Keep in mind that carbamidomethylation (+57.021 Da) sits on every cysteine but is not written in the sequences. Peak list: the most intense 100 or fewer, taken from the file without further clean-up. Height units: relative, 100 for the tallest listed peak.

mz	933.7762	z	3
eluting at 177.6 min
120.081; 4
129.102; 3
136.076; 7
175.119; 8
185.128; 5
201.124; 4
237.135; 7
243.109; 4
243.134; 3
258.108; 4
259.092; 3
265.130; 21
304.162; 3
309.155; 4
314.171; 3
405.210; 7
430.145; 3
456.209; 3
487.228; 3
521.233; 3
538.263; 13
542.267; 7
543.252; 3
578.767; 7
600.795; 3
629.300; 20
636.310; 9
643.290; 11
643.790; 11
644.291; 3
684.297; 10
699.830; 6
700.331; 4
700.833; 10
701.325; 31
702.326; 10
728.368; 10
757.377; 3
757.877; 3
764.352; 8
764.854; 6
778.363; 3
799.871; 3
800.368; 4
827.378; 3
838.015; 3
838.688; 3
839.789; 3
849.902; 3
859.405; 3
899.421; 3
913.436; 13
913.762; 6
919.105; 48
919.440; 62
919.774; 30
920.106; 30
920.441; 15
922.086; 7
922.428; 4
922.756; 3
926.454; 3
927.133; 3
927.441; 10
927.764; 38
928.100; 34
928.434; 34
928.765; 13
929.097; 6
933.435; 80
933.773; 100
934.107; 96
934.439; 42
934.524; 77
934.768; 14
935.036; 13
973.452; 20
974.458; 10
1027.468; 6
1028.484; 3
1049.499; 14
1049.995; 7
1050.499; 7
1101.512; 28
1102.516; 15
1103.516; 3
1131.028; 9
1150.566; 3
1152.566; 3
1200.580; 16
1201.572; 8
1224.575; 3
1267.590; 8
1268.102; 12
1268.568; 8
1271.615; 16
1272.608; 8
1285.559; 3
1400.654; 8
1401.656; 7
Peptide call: KHSSVYPTQEELEAVQNMVSHTER
Probability: 90%
Modifications: none | Molecular formula: C118H187N35O42S | Mass error: -8.1 ppm | Explained intensity: 23% | Protein match: Interleukin enhancer-binding factor 3 (ILF3, Q12906) | Residues whose order the peaks leave open: K1-H2, S3-V5, P7-E11
Peak identities: imm(Y) = 136.076 | y1 = 175.119 | int QN = 243.109 | int EL = 243.134 | int QE = 258.108 | int EE = 259.092 | y2 = 304.162 | int LEA = 314.171 | y3 = 405.210 | int PTQE = 456.209 | y8^2+ = 487.228 | y4 = 542.267 | y10^2+ = 600.795 | y5 = 629.300 | y11^2+ = 636.310 | y12^2+ = 700.833 | y6 = 728.368 | y13^2+ = 757.377 | y13^2+ isotope = 757.877 | y7 = 859.405 | y8 = 973.452 | y8 isotope = 974.458 | y18^2+ = 1049.499 | y18^2+ isotope = 1049.995 | y18^2+ 2nd isotope = 1050.499 | y9 = 1101.512 | y9 isotope = 1102.516 | y9 2nd isotope = 1103.516 | y19^2+ = 1131.028 | y10 = 1200.580 | y22^2+ = 1267.590 | y22^2+ isotope = 1268.102 | y11 = 1271.615 | y11 isotope = 1272.608 | y12 = 1400.654 | y12 isotope = 1401.656

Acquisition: Sample species: Homo sapiens. Conditions of this sample: material: cells; strain: 143B.TK- and its rho0 derivative (mixed); method: SILAC labelling, Q Exactive; silac mix: rho0 cells versus parental 143B.TK- cells. Peptide fragmentation: HCD.